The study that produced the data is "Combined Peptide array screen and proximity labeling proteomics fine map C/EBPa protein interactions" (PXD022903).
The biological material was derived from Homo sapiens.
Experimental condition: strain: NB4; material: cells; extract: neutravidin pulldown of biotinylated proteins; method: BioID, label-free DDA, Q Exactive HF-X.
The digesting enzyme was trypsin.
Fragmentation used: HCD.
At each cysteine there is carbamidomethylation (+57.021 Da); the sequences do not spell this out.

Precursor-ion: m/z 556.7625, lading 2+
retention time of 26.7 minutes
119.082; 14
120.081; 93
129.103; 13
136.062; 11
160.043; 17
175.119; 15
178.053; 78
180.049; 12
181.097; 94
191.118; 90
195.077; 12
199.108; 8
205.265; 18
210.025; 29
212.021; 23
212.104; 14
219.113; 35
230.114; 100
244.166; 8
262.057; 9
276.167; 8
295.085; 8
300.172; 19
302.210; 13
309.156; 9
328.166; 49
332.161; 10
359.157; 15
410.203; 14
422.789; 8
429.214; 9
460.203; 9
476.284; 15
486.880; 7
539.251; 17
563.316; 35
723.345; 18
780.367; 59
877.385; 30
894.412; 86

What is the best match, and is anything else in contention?
AFNGCSSLTR [0.99]

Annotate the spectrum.
120.081 is F immonium, 175.119 is y1, 191.118 is a2, 219.113 is b2, 276.167 is y2, 476.284 is y4, 563.316 is y5, 723.345 is y6, 780.367 is y7, 877.385 is y8-NH3, 894.412 is y8

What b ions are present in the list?
b2.

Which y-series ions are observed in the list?
y1, y2, y4, y5, y6, y7 and y8.